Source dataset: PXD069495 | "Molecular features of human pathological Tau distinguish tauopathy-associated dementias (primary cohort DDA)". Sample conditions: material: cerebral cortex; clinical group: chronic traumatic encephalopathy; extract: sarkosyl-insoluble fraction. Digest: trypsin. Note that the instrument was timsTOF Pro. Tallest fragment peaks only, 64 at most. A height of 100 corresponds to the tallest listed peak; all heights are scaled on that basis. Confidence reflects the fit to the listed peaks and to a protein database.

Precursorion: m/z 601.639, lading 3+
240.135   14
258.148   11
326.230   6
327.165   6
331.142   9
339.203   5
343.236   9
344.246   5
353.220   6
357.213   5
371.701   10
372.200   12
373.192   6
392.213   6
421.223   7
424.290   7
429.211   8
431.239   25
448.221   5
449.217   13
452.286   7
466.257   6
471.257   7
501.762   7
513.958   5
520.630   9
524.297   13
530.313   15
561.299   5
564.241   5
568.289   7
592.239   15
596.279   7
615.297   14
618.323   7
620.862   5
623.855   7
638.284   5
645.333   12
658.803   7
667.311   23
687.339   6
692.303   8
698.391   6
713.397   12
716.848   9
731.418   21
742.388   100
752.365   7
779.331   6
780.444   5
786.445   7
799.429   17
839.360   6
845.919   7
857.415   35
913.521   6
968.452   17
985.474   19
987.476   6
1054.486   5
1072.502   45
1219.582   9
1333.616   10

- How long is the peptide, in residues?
  16 amino acid residues.

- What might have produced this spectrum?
  LGSIVNFSQDPDVHFK (99%)

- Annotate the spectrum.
  y6 (742.388) | y9 (1072.502) | y7 (857.415) | y3 (431.239) | y11^2 (667.311) | b7 (731.418) | y8 (985.474) | y8-NH3 (968.452) | y4 (530.313) | b3-H2O (240.135) | internal-PDVH (449.217) | y5 (645.333) | b7-H2O (713.397) | b3 (258.148) | y11 (1333.616) | y6^2 (371.701) | y12^2 (716.848) | y10 (1219.582) | y7^2 (429.211) | y11-NH3^2 (658.803) | b5-H2O (452.286) | internal-PDVHF (596.279) | b4-H2O (353.220) | internal-GSIV (357.213) | internal-VNFS (448.221) | y9-H2O (1054.486)

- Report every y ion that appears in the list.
  y3, y4, y5, y6, y7, y8, y9, y10, y11 and y12.